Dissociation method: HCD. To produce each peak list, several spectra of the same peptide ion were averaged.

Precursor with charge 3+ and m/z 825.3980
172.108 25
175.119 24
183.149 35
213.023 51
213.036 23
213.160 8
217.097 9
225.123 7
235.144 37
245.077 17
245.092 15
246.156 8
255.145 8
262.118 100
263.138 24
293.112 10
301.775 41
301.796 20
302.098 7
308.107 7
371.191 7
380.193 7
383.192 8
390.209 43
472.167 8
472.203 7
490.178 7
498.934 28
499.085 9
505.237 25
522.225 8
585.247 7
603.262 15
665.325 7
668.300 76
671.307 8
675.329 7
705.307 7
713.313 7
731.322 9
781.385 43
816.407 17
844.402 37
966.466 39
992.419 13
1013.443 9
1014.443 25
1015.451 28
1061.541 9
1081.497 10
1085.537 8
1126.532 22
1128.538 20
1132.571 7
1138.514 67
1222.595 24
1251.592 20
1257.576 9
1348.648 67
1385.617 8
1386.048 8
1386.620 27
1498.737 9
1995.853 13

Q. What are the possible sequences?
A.
1. STGDELQLPGQPLGDGQIYDTNR - confident

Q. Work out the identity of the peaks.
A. y1 (175.119) | y3 (390.209) | y4 (505.237) | y5 (668.300) | y6 (781.385) | y8 (966.466) | y9 (1081.497) | y10 (1138.514) | y11 (1251.592) | y12 (1348.648) | b5 (490.178) | b6 (603.262) | b7 (731.322) | b8 (844.402) | b11 (1126.532) | b5-H2O (472.167) | b6-H2O (585.247) | b7-H2O (713.313) | a8 (816.407) | internal-GDE (302.098) | internal-ELQ (371.191) | internal-PGQP (380.193) | internal-PLGD (383.192)

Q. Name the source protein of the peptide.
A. Molybdopterin molybdenumtransferase (moeA, P12281), residues 184 to 206.

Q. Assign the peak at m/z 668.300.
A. For m/z 668.300, the assignment is y5: the last 5 residues (YDTNR), charge 1+.

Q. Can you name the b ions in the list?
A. b5, b6, b7, b8 and b11.